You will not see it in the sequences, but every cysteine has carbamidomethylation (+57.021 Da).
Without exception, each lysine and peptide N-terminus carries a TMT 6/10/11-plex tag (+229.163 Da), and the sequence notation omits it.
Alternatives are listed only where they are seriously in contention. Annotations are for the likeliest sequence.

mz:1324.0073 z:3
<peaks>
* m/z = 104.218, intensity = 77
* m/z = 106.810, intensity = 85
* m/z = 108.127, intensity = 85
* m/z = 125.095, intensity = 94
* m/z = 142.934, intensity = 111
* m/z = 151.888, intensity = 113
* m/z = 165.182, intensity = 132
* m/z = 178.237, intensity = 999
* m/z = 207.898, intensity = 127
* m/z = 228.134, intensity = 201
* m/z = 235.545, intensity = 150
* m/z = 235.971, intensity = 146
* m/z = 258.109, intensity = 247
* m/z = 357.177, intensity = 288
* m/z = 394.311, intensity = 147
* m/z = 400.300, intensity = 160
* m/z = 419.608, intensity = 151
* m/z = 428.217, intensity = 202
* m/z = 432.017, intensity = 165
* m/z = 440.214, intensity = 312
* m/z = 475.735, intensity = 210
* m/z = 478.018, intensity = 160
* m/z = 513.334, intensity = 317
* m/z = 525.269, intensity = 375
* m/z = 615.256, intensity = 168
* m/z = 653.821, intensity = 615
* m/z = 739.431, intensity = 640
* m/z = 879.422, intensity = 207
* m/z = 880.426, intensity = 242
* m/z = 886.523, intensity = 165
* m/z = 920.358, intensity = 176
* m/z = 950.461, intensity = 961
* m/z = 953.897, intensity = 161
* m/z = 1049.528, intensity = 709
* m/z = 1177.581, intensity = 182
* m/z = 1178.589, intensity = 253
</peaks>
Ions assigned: y2 (513.334), y4 (739.431), b6 (879.422), b7 (950.461), b8 (1049.528), b9 (1177.581), internal GAV (228.134), internal VQE (357.177), internal AVQE (428.217), b9 isotope (1178.589)
Possible identities:
1. ECVGFGAVQEVAVGLVQPASATLYDYYNPEHK | tentative

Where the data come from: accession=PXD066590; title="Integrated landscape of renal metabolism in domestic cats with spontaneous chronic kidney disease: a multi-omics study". The origin of the sample is Felis catus. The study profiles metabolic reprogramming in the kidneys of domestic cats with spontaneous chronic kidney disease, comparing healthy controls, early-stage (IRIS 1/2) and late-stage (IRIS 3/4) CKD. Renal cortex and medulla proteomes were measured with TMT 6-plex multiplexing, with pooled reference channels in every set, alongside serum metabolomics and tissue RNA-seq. Cleavage enzyme: trypsin. Acquisition was done on Orbitrap Fusion Lumos.